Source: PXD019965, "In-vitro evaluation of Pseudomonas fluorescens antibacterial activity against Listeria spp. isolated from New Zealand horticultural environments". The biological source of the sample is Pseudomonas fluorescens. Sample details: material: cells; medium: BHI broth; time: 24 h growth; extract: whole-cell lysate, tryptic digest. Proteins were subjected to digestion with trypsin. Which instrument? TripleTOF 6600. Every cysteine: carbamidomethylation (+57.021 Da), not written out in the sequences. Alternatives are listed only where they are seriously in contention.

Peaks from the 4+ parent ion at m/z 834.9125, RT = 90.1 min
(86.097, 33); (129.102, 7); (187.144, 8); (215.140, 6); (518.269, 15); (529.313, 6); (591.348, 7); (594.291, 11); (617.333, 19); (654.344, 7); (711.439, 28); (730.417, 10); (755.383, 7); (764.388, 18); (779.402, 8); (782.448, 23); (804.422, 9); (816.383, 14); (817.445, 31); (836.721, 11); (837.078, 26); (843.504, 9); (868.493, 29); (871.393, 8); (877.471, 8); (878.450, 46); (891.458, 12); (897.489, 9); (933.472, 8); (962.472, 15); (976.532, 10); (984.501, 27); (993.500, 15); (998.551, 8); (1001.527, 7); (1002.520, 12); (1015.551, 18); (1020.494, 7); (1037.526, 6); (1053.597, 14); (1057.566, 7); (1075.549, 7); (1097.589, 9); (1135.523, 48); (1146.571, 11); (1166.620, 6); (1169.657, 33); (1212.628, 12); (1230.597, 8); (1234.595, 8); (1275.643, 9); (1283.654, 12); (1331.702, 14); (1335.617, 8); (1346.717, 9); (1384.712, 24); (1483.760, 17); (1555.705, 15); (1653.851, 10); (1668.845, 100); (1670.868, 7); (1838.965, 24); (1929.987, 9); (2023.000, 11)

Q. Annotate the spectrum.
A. 782.448 [y7] | 897.489 [y8 +D] | 984.501 [y9 +S] | 1097.589 [y10 +I] | 1212.628 [y11 +D] | 1283.654 [y12 +A] | 1384.712 [y13 +T] | 1483.760 [y14 +V] | 1668.845 [y16 +GQ] | 891.458 [y17++ +I] | 1838.965 [y18 +G] | 1001.527 [y19++ +Y] | 215.140 [b2 +IT] | 529.313 [b5 +ASR] | 868.493 [b8 +PLE] | 1015.551 [b9 +F] | 1335.617 [b11 +CC] | 1555.705 [b13 +YG] | 129.102 [y1-H2O] | 187.144 [a2] | 86.097 [Imm-L/I]

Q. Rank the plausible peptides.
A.
1) ITASRPLEFCCYGIGQVTADISDTHIGNLK | high, 99%
Probably mixed in: ANAPVPTEAAAPVAAPAALPEPSLFK, charge 3, m/z 834.12; its peaks: 591.348 [y5] | 817.445 [y7] | 993.500 [b11] | 1169.657 [y11] | 1331.702 [b15]